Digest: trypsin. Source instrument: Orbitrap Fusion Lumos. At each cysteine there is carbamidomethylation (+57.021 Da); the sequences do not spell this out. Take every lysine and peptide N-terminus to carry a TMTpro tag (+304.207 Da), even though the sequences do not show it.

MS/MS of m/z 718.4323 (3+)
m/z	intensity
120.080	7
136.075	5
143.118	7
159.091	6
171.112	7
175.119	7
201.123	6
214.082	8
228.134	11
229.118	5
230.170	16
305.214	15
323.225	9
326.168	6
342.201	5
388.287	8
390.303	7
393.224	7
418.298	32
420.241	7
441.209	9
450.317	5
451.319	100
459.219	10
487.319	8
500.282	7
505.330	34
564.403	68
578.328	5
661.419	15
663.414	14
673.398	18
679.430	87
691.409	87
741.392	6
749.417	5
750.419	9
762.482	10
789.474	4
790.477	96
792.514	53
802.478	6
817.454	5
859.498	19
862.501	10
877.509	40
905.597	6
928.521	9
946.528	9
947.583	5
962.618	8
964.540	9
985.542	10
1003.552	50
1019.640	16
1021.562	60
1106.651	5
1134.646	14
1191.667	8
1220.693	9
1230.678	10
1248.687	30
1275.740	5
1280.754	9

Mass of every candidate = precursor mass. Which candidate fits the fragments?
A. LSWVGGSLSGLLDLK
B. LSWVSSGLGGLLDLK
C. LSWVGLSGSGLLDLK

Select B (LSWVSSGLGGLLDLK). The b and y ion matches total 12 for A, 17 for B and 12 for C.

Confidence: very strong, 99%
Fragment annotation:
mz,ion
451.319,y1
564.403,y2
679.430,y3
792.514,y4
905.597,y5
962.618,y6
1019.640,y7
418.298,b1
505.330,b2
691.409,b3
790.477,b4
877.509,b5
964.540,b6
1021.562,b7
1134.646,b8
1191.667,b9
1248.687,b10
661.419,y3-H2O
487.319,b2-H2O
673.398,b3-H2O
859.498,b5-H2O
946.528,b6-H2O
1003.552,b7-H2O
1230.678,b10-H2O
390.303,a1
663.414,a3
762.482,a4
1106.651,a8
1220.693,a10
143.118,int. GL-CO
171.112,int. GL
201.123,int. LD-CO
228.134,int. GLG
229.118,int. LD
342.201,int. LLD
159.091,W immonium
305.214,cleaved tag